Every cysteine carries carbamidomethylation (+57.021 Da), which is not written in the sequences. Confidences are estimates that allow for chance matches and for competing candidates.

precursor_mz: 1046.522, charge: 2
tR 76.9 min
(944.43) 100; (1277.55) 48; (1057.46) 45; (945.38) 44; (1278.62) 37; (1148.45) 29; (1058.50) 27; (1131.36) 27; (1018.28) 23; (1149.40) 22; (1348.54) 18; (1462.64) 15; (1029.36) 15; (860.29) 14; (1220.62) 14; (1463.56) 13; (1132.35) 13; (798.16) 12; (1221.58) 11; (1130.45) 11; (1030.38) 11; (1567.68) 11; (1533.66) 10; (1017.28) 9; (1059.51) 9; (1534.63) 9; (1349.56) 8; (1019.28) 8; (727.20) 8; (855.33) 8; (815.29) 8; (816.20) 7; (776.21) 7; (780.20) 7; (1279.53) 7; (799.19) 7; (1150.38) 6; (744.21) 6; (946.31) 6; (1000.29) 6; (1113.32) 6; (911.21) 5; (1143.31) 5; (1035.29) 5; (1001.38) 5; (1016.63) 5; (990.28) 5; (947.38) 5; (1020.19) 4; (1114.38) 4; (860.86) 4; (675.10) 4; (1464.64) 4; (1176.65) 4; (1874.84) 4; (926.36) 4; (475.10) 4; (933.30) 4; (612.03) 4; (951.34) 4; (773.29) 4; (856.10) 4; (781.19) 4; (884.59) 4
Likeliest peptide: AAETWANAGYLPATSLAADAK [firm, 99%]
Formula: C93H142N24O31; Calculated mass: 2091.0273 Da; Intensity explained: 79%; Bond coverage: 11 of 20
Peaks accounted for: y5 (475.10); y8 (776.21); y10 (944.43); y11 (1057.46); y12 (1220.62); y13 (1277.55); y14 (1348.54); y15 (1462.64); y16 (1533.66); y17^2 (860.29); b7 (744.21); b8 (815.29); b10 (1035.29); b11 (1148.45); b19 (1874.84); y10-18 (926.36); b6-18 (612.03); b7-17 (727.20); b8-17 (798.16); b9-17 (855.33); b10-18 (1017.28); b10-17 (1018.28); b11-18 (1130.45); b11-17 (1131.36); b8-17 iso1 (799.19); y10 iso1 (945.38); b10-17 iso1 (1019.28); y11 iso1 (1058.50); b11-17 iso1 (1132.35); b11 iso1 (1149.40); y12 iso1 (1221.58); y13 iso1 (1278.62); y14 iso1 (1349.56); y15 iso1 (1463.56); y16 iso1 (1534.63)

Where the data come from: Sample origin: Rhizobium cf. leguminosarum. The protein sample was treated with trypsin for digestion. Data were collected with CID fragmentation on LTQ Orbitrap Elite. Low-resolution MS/MS; allow 0.5 m/z on fragment masses.